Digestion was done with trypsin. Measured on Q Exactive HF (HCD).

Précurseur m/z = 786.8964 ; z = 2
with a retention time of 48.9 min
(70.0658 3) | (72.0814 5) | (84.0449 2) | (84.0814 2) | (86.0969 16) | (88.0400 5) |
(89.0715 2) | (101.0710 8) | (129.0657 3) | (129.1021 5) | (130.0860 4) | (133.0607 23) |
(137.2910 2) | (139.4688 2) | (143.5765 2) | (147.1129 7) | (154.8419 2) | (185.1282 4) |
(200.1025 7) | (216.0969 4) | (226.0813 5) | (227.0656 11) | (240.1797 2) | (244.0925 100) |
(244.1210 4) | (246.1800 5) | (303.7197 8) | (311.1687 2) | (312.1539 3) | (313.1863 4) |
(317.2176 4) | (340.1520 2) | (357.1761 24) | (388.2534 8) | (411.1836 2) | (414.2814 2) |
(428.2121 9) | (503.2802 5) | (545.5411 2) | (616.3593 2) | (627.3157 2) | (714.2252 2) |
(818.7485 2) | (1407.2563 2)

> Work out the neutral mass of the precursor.
The neutral mass is 1571.778 Da, from (m/z − 1.00728) × 2.

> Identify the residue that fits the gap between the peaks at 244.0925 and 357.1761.
It works out to 113.0836, which fits leucine or isoleucine (L/I) (residue mass 113.0841).

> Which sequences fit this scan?
1. DQIAQANSEIDAAVK, near certain, 99%

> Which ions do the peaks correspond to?
immonium V	72.0814
immonium E-H2O	84.0449
immonium K-NH3	84.0814
immonium L/I	86.0969
a1	88.0400
immonium Q	101.0710
y1-H2O	129.1021
y1-NH3	130.0860
y1	147.1129
internal IA	185.1282
internal AQ	200.1025
a2	216.0969
b2-H2O	226.0813
b2-NH3	227.0656
b2	244.0925
y2	246.1800
internal QIA	313.1863
y3	317.2176
b3-NH3	340.1520
b3	357.1761
y4	388.2534
b4-NH3	411.1836
b4	428.2121
y5	503.2802
y6	616.3593